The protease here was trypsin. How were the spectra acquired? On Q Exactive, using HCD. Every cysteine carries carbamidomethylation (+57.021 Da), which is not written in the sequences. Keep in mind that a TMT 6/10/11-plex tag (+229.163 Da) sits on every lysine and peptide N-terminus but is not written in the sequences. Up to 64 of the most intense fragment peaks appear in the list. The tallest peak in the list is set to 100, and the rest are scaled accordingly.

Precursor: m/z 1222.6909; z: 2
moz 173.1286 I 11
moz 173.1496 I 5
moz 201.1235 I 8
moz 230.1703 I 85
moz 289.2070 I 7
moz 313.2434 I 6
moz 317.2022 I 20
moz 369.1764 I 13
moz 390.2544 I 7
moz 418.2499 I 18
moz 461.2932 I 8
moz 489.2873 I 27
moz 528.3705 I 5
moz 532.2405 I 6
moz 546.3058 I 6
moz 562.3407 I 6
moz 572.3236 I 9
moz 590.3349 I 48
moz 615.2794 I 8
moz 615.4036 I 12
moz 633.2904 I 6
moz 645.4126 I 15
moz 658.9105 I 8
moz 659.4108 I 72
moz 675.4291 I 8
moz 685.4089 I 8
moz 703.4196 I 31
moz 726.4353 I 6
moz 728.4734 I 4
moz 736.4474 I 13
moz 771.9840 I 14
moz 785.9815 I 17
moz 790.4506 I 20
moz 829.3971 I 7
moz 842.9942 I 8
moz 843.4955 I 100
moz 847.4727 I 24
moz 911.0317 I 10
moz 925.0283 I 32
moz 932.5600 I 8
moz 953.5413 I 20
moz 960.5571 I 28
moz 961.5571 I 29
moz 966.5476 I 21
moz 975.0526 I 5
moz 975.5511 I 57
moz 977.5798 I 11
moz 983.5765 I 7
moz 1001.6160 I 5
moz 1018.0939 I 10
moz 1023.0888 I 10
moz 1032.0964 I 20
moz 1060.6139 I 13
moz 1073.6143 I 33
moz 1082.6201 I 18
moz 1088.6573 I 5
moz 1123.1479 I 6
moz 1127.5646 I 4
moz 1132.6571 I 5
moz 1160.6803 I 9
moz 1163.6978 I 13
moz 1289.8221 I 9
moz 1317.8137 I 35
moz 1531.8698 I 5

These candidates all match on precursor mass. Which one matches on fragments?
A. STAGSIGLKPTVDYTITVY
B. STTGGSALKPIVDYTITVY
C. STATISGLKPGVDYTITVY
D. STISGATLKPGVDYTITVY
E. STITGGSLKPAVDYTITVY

Answer: C (STATISGLKPGVDYTITVY). Totals of matched b and y ions: 11 for A, 9 for B, 18 for C, 14 for D and 9 for E.

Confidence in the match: confident
Matched peaks: 173.1286 is IS-CO internal | 201.1235 is IS internal | 230.1703 is intact tag | 289.2070 is a1 | 317.2022 is b1 | 369.1764 is PGVD internal | 390.2544 is a2 | 418.2499 is b2 | 461.2932 is a3 | 489.2873 is b3 | 528.3705 is GLK internal | 532.2405 is PGVDY internal | 562.3407 is a4 | 572.3236 is b4-H2O | 590.3349 is b4 | 615.4036 is SGLK internal | 633.2904 is PGVDYT internal | 659.4108 is b9(2+) | 685.4089 is b5-H2O | 703.4196 is b5 | 736.4474 is b11(2+) | 785.9815 is b12(2+) | 790.4506 is b6 | 843.4955 is b13(2+) | 847.4727 is b7 | 925.0283 is b14(2+) | 932.5600 is a8 | 960.5571 is b8 | 961.5571 is b8 isotope | 966.5476 is b15-H2O(2+) | 975.5511 is b15(2+) | 1023.0888 is b16-H2O(2+) | 1032.0964 is b16(2+) | 1073.6143 is b17-H2O(2+) | 1082.6201 is b17(2+) | 1123.1479 is b18-H2O(2+) | 1127.5646 is y10 | 1289.8221 is a9 | 1317.8137 is b9